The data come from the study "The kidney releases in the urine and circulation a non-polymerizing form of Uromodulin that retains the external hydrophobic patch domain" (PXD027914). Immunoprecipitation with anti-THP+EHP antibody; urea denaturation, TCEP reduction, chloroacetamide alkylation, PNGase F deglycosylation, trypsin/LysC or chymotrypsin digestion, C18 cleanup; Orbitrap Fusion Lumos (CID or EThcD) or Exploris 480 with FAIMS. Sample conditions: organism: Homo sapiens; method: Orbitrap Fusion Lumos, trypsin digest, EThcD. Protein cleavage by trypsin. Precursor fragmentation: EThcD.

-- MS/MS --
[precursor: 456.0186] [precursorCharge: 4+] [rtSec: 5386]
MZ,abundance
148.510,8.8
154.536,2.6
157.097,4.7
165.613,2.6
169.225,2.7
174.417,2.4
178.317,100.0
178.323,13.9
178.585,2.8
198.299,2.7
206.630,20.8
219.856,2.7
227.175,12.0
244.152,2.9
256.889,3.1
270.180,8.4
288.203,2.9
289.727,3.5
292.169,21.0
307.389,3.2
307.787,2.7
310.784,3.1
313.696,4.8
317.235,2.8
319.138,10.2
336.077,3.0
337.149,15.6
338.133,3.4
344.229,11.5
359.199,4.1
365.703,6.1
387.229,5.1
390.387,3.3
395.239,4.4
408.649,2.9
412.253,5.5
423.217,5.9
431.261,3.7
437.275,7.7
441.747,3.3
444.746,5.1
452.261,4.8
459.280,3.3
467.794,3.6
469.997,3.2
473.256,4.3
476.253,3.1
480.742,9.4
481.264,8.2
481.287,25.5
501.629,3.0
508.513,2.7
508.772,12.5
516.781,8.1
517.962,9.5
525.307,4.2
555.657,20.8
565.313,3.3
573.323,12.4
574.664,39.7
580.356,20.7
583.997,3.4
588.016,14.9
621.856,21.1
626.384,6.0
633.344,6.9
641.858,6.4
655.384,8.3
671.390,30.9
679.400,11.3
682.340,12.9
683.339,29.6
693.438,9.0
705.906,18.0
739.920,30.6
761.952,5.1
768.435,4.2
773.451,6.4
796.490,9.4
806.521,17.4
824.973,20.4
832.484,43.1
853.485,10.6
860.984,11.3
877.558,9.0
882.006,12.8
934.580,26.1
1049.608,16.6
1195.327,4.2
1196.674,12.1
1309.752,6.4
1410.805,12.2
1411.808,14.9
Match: VGLGHVIIAGDFLTRPR
How sure: fair, 75%
Competing matches: VGLGHVIIAGDFITRPR (speculative, 25%)
The sequence fits with Ile and with Leu.
Fragment assignments for the first candidate: {"395.239": "y6(2+)", "481.264": "y8(2+)", "516.781": "y9(2+)", "573.323": "y10(2+)", "679.400": "y12(2+)", "517.962": "y14(3+)", "555.657": "y15(3+)", "574.664": "y16(3+)", "412.253": "z3", "206.630": "z3(2+)", "626.384": "z5", "313.696": "z5(2+)", "773.451": "z6", "387.229": "z6(2+)", "444.746": "z7(2+)", "473.256": "z8(2+)", "508.772": "z9(2+)", "565.313": "z10(2+)", "621.856": "z11(2+)", "671.390": "z12(2+)", "739.920": "z13(2+)", "768.435": "z14(2+)", "824.973": "z15(2+)", "853.485": "z16(2+)", "157.097": "b2", "270.180": "b3", "459.280": "b10(2+)", "344.229": "c4", "481.287": "c5", "580.356": "c6", "693.438": "c7", "806.521": "c8", "877.558": "c9", "934.580": "c10", "467.794": "c10(2+)", "1049.608": "c11", "525.307": "c11(2+)", "1196.674": "c12", "1309.752": "c13", "655.384": "c13(2+)", "1410.805": "c14", "705.906": "c14(2+)", "832.484": "c16(2+)", "227.175": "int. II", "1411.808": "c14 isotope"}